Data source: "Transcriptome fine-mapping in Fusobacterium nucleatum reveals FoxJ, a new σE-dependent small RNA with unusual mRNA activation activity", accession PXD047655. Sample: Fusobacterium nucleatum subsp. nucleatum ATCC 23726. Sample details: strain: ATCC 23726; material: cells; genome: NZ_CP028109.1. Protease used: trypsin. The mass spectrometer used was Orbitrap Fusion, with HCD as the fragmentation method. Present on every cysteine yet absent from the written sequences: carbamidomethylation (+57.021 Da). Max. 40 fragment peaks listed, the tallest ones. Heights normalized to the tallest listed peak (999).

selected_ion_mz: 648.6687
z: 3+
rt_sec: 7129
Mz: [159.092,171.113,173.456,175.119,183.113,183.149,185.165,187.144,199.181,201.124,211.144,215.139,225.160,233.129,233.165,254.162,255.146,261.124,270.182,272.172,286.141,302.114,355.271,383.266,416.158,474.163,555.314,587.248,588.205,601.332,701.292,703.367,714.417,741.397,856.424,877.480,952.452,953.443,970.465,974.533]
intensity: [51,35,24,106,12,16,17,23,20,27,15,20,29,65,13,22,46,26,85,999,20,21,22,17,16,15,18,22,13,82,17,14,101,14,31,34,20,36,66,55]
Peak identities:
y1+: 175.119
y2+: 272.172
y5+: 601.332
y6+: 714.417
y7+: 877.480
y8+: 974.533
b2+: 171.113
b3+: 270.182
b4+: 383.266
b6+: 555.314
b7+: 741.397
b8+: 856.424
b9+: 970.465
y2-H2O+: 254.162
y2-NH3+: 255.146
b9-H2O+: 952.452
b9-NH3+: 953.443
a4+: 355.271
internal LT-CO: 187.144
internal LT: 215.139
internal PY-CO: 233.129
internal PY: 261.124
internal LGD: 286.141
internal DW: 302.114
internal WDN: 416.158
internal GDWD: 474.163
internal PYLTLD: 703.367
imm. W: 159.092
Likeliest peptide: LGVLGDWDNPYLTLDPR
Estimated confidence: very strong
Other possibilities: n/a
Modified residues: none
Formula: C89H134N22O27
Monoisotopic mass: 1942.9789 Da
Share of listed intensity explained: 90%
Cleavages seen: 12 of 16
Source protein: Isoleucine--tRNA ligase (ileS, Q8RH47)
Protein's organism: Fusobacterium nucleatum
Observed mass: 1942.984 Da
Residues the ladder does not order: L1-G2, G5-D6, T13-D15